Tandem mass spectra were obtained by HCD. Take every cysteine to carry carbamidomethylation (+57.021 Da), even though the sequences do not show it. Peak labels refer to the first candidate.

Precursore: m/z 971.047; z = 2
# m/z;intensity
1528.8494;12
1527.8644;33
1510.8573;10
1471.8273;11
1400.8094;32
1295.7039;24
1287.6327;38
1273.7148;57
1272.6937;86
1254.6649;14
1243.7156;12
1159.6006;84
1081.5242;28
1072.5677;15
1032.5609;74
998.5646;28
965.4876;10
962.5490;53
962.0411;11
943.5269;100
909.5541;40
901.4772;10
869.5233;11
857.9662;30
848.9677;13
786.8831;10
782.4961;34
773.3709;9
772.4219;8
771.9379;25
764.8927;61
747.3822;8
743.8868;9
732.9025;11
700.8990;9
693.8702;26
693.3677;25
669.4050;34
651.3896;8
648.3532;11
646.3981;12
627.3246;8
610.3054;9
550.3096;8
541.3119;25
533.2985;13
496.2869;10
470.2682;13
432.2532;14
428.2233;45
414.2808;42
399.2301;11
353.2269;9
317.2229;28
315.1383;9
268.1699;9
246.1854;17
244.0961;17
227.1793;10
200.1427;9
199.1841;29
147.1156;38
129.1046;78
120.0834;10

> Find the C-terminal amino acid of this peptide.
K = lysine.

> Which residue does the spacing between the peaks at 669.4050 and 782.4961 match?
The spacing of 113.0911 matches leucine or isoleucine (L/I), whose residue mass is 113.0841.

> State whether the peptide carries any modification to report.
Yep: acetylation on the N-terminus.

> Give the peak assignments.
y1+ +K 147.1156
y2+ +V 246.1854
y3+ +A 317.2229
y4+ +D 432.2532
y5+ +T 533.2985
y9+ 943.5269
y10+ +E 1072.5677
y11+ +S 1159.6006
y12+ +L 1272.6937
b5+ 669.4050
b6+ +L 782.4961
b7+ +S 869.5233
b8+ +E 998.5646
b11+ +PAE 1295.7039
b11++ 648.3532
y1-H2O+ 129.1046
y12-H2O+ 1254.6649
b5-H2O+ 651.3896
prec-H2O++ 962.0411
prec-NH3++ 962.5490

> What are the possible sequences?
[Acetyl]-LMLLRLSEPAELTDAVK (99%)

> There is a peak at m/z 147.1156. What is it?
m/z 147.1156 represents y1+, namely the last residue (K), charge 1+.

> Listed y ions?
y1, y2, y3, y4, y5, y9, y10, y11 and y12.